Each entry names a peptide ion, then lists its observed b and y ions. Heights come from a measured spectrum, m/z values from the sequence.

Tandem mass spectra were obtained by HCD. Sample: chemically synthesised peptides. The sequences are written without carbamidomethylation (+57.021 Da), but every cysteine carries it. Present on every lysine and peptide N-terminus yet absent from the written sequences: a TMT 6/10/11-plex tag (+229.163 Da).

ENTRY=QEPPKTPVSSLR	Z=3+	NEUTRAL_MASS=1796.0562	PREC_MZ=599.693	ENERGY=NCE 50
mz | I (%) | assignment
:-: | :-: | :-:
487.271 | 100 | b2
358.229 | 99 | b1
175.119 | 95 | y1
658.388 | 39 | y6
519.821 | 20 | b5^2+
584.324 | 18 | b3
462.267 | 13 | y4
561.336 | 12 | y5
759.436 | 12 | y7
570.345 | 11 | b6^2+
288.203 | 10 | y2
607.377 | 8 | y9^2+
375.235 | 7 | y3
655.903 | 5 | y10^2+
1213.747 | 5 | y9
1310.799 | 4 | y10
668.405 | 3 | b8^2+
1116.694 | 3 | y8
720.425 | 2 | y11^2+
$$$$

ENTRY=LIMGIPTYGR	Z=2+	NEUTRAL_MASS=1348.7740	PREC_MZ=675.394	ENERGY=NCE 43
mz | I (%) | assignment
:-: | :-: | :-:
644.400 | 100 | b4
343.254 | 95 | b1
456.338 | 48 | b2
175.119 | 42 | y1
757.484 | 41 | b5
593.304 | 39 | y5
587.379 | 28 | b3
894.450 | 26 | y8
1007.534 | 25 | y9
763.410 | 18 | y7
232.140 | 12 | y2
395.204 | 12 | y3
706.388 | 4 | y6
1175.670 | 4 | b9
496.251 | 3 | y4
955.585 | 3 | b7
$$$$

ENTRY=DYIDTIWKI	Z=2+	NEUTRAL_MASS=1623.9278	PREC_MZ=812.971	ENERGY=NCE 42
mz | I (%) | assignment
:-: | :-: | :-:
736.371 | 100 | b4
345.197 | 98 | b1
508.260 | 65 | b2
837.419 | 59 | b5
489.360 | 42 | y2
675.439 | 40 | y3
621.345 | 27 | b3
950.503 | 24 | b6
889.571 | 16 | y5
788.523 | 9 | y4
1004.598 | 9 | y6
747.424 | 5 | b8^2+
1136.583 | 5 | b7
$$$$

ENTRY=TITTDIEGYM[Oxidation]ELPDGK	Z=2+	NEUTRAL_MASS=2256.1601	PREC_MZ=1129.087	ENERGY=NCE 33
mz | I (%) | assignment
:-: | :-: | :-:
433.297 | 100 | y2
645.377 | 75 | y4
761.424 | 52 | b5
331.218 | 22 | b1
444.302 | 21 | b2
1003.551 | 21 | b7
874.508 | 16 | b6
545.350 | 15 | b3
758.461 | 14 | y5
376.276 | 9 | y1
1060.572 | 8 | b8
1223.636 | 8 | b9
887.504 | 5 | y6
1254.624 | 4 | y9
1612.798 | 3 | b12
548.324 | 2 | y3
1034.539 | 2 | y7
1383.666 | 2 | y10
1499.714 | 1 | b11
$$$$

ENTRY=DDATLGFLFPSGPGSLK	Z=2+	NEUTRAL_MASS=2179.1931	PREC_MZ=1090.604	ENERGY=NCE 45
mz | I (%) | assignment
:-: | :-: | :-:
460.224 | 100 | b2
802.414 | 58 | b6
632.309 | 44 | b4
376.276 | 40 | y1
531.261 | 38 | b3
345.197 | 32 | b1
949.483 | 26 | b7
745.393 | 21 | b5
730.466 | 17 | y5
787.488 | 14 | y6
971.572 | 14 | y8
489.360 | 13 | y2
576.392 | 9 | y3
874.520 | 8 | y7
1062.567 | 6 | b8
633.413 | 3 | y4
718.411 | 2 | y12^2+
1118.641 | 2 | y9
1209.635 | 2 | b9
$$$$

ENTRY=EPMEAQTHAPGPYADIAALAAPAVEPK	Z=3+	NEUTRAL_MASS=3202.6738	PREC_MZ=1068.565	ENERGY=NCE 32
mz | I (%) | assignment
:-: | :-: | :-:
869.529 | 100 | y6
473.328 | 92 | y2
1040.504 | 61 | b18^2+
912.925 | 47 | b15^2+
1004.985 | 45 | b17^2+
1224.588 | 35 | b9
969.467 | 34 | b16^2+
940.567 | 30 | y7
359.213 | 29 | b1
1097.046 | 29 | b19^2+
1011.604 | 26 | y8
1132.565 | 26 | b20^2+
1153.551 | 24 | b8
602.371 | 18 | y3
376.276 | 16 | y1
612.798 | 14 | b9^2+
1168.083 | 13 | b21^2+
1016.492 | 12 | b7
577.279 | 11 | b8^2+
1124.688 | 10 | y9
689.835 | 9 | b11^2+
716.349 | 8 | b4
855.411 | 8 | b14^2+
1195.725 | 8 | y10
701.440 | 7 | y4
819.893 | 7 | b13^2+
990.554 | 6 | y18^2+
435.268 | 5 | y6^2+
772.477 | 5 | y5
915.444 | 5 | b6
1423.241 | 5 | y26^2+
$$$$

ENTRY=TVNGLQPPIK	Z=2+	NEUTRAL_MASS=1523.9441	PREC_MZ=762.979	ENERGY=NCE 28
mz | I (%) | assignment
:-: | :-: | :-:
683.465 | 100 | y4
842.493 | 83 | b6
714.435 | 21 | b5
376.276 | 19 | y1
430.286 | 12 | b2
811.524 | 11 | y5
331.218 | 10 | b1
544.329 | 8 | b3
586.413 | 8 | y3
601.351 | 6 | b4
1095.672 | 6 | y8
1149.683 | 5 | b9
981.629 | 4 | y7
1194.741 | 4 | y9
924.608 | 3 | y6
489.360 | 1 | y2
$$$$

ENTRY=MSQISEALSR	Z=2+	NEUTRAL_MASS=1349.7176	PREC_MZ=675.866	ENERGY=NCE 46
mz | I (%) | assignment
:-: | :-: | :-:
576.301 | 100 | b3
175.119 | 80 | y1
446.272 | 37 | y4
361.211 | 35 | b1
448.243 | 35 | b2
689.385 | 33 | b4
905.460 | 29 | b6
776.417 | 28 | b5
262.151 | 18 | y2
662.347 | 12 | y6
575.315 | 9 | y5
990.521 | 9 | y9
775.431 | 8 | y7
976.497 | 8 | b7
375.235 | 7 | y3
903.489 | 3 | y8
$$$$